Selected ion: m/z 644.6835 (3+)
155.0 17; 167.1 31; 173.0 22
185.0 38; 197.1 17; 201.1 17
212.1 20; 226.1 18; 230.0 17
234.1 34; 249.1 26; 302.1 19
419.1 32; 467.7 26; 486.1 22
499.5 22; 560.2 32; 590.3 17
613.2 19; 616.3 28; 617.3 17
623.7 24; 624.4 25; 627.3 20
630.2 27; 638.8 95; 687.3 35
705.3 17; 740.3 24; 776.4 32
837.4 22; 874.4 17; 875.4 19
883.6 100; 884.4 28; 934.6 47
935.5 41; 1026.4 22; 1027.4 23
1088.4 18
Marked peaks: none
Potential peptides: not identified
Neutral mass: 1931.029 Da

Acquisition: The sample is from Homo sapiens. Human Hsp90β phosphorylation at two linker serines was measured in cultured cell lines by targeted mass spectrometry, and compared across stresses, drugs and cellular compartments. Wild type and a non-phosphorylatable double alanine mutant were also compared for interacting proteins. Acquisition was done on Orbitrap Fusion. The fragment scans are low resolution (about ±0.5 m/z).